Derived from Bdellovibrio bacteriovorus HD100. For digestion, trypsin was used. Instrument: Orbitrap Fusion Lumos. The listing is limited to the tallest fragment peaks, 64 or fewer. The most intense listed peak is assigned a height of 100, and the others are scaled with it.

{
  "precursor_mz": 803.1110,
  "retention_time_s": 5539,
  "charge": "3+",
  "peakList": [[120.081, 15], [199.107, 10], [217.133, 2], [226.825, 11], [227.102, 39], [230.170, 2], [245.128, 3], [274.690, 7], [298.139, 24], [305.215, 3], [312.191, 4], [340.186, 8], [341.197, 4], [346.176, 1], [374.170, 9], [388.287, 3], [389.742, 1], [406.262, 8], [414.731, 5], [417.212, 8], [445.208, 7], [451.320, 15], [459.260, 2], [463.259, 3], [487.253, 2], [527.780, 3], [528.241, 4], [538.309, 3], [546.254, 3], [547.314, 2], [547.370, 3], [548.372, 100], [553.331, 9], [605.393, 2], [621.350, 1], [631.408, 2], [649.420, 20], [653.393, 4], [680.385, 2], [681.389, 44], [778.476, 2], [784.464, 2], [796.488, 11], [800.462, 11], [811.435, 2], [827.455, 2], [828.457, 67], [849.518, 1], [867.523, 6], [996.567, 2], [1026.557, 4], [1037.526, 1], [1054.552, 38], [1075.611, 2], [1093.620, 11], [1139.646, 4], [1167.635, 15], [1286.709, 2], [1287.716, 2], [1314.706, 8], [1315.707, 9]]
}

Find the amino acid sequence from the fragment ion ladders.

For precursor m/z 803.1110 and charge 3+: neutral mass 2406.311 Da.

The y series goes from the C-terminus, and its starting value is water plus a proton (19.018):
y1 451.320: +432.302 = K(+304.21)
y2 548.372: +97.052 = P
y3 649.420: +101.048 = T
y4 796.488: +147.068 = F
y5 867.523: +71.035 = A
y6 996.567: +129.044 = E
y7 1093.620: +97.053 = P
The last y ion falls 1313.70 short of MH+, which corresponds to a gap (residues unknown)

From a start of one proton (1.007), the b ions read from the N-terminal end:
b1 406.262: +405.255 = T with the terminal +304.21
b2 553.331: +147.069 = F
b3 681.389: +128.058 = Q
b4 828.457: +147.068 = F
b6 1054.552: +226.095 = perhaps E + P (order unknown)
b7 1167.635: +113.083 = L/I
b8 1314.706: +147.071 = F

From these steps alone: (+304.21)-TFQF<gap 226.095>LFPEAFTPK(+304.21). L is written for L/I.

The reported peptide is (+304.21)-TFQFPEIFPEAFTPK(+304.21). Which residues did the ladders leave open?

PE weighs 226.095, for the gap of 226.095.
The whole peptide comes to 2406.312 Da, against 2406.311 measured.

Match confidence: 99%
Matched peaks:
120.081,immonium F
199.107,internal TP
217.133,internal FP-CO
227.102,internal PE
245.128,internal FP
274.690,y2^2
298.139,internal PEA
305.215,cleaved tag
340.186,internal PEI
346.176,internal FTP
374.170,internal FPE
389.742,y4-H2O^2
406.262,b1
417.212,internal AFTP
445.208,internal FPEA
451.320,y1
487.253,internal FPEI
538.309,y7-H2O^2
546.254,internal PEAFT
547.314,y7^2
548.372,y2
553.331,b2
631.408,y3-H2O
649.420,y3
653.393,a3
681.389,b3
778.476,y4-H2O
796.488,y4
800.462,a4
811.435,b4-NH3
828.457,b4
849.518,y5-H2O
867.523,y5
996.567,y6
1026.557,a6
1037.526,b6-NH3
1054.552,b6
1075.611,y7-H2O
1093.620,y7
1139.646,a7
1167.635,b7
1286.709,a8
1287.716,a8 isotope
1314.706,b8
1315.707,b8 isotope